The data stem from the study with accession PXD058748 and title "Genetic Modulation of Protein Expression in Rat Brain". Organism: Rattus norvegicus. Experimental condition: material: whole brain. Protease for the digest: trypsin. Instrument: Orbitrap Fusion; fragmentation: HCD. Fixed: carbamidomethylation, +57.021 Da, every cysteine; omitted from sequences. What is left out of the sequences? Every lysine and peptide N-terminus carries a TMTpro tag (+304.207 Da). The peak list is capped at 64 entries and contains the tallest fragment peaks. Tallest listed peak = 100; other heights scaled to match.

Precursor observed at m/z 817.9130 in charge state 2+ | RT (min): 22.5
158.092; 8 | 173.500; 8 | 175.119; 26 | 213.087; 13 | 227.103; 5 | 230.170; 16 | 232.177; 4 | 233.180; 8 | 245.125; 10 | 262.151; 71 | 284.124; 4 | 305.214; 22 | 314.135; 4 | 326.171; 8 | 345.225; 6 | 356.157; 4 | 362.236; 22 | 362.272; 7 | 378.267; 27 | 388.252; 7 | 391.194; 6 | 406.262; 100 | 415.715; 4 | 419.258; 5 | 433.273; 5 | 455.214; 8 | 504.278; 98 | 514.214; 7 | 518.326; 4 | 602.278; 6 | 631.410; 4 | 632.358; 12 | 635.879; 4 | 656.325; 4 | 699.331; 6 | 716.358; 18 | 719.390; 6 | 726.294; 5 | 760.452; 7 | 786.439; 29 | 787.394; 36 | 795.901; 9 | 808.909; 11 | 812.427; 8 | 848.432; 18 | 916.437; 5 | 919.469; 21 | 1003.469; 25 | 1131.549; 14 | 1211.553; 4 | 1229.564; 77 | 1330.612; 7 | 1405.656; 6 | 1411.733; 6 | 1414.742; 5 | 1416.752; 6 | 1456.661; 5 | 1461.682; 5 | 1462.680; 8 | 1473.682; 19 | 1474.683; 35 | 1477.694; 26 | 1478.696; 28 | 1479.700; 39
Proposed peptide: TPESEAPDIESR
Confidence: 99%
Chemical formula: C62[13C]7H112N16[15N]2O27; Theoretical neutral mass: 1633.8120 Da; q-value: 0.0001; Source protein: Protein phosphatase 1 regulatory subunit 21 (Ppp1r21, F1LYZ8); Organism: Rattus norvegicus; Order not shown by the fragments: P2-E3, P7-D8
Fragment annotation: y1-NH3 = 158.092, y1 = 175.119, internal-PD = 213.087, internal-PE = 227.103, y2-NH3 = 245.125, y2 = 262.151, internal-APD = 284.124, whole tag = 305.214, internal-PES = 314.135, internal-PDI = 326.171, a1 = 378.267, y3 = 391.194, b1 = 406.262, internal-PDIE = 455.214, y4 = 504.278, internal-PESEA = 514.214, y5-NH3 = 602.278, b3 = 632.358, y6-NH3 = 699.331, y6 = 716.358, b4 = 719.390, y7 = 787.394, precursor-H2O^2 = 808.909, b5 = 848.432, y8 = 916.437, b6 = 919.469, y9 = 1003.469, b8 = 1131.549, y11-H2O = 1211.553, y11 = 1229.564